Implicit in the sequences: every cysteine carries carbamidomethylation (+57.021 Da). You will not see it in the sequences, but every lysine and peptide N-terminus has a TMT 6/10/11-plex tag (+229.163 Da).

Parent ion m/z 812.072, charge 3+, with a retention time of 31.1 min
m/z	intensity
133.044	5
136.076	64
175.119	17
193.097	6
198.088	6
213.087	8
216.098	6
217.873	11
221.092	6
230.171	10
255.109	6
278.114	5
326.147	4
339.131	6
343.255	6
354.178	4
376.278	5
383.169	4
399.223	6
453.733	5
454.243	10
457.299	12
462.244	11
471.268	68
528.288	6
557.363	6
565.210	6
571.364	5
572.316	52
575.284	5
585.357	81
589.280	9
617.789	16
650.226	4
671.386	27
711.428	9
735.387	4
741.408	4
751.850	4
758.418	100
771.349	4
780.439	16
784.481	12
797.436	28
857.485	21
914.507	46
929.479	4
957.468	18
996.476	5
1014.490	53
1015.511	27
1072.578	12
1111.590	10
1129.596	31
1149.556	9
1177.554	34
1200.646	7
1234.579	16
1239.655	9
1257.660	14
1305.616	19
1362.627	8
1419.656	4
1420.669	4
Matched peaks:
175.119: y1 +R
471.268: y4 +PAQ
572.316: y5 +T
671.386: y6 +V
758.418: y7 +S
857.485: y8 +V
914.507: y9 +G
1072.578: y11 +GT
1129.596: y12 +G
1200.646: y13 +A
1257.660: y14 +G
343.255: b1 +L
457.299: b2 +N
585.357: b3 +Q
797.436: b5 +PD
957.468: b6 +C
1014.490: b7 +G
1177.554: b8 +Y
1234.579: b9 +G
1305.616: b10 +A
1362.627: b11 +G
1419.656: b12 +G
454.243: y4-NH3
1111.590: y12-H2O
1239.655: y14-H2O
996.476: b7-H2O
557.363: a3
929.479: a6
1149.556: a8
193.097: int. GY-CO
198.088: int. GGT-H2O
213.087: int. PD
216.098: int. GGT
221.092: int. GY
278.114: int. GYG
650.226: int. PDCGYG
133.044: imm(C(cam))
136.076: imm(Y)
230.171: whole tag
1420.669: b12 13C
First choice: LNQPDCGYGAGGTGVSVTPAQR (prob. 99%)
Modified residues: only the fixed ones | Calculated mass: 2433.1910 Da | Explained intensity: 82% | Protein: NLR family member X1 (Nlrx1, Q5FVQ8) | Position in protein: 324-345

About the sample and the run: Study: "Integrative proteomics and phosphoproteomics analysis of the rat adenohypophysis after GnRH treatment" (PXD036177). The sample analysed here came from Rattus norvegicus. The sample: material: adenohypophysis; multiplexed conditions: negative control and GnRH (gonadorelin) treated. Cleaved with trypsin. Spectra from Q Exactive HF, fragmentation method HCD.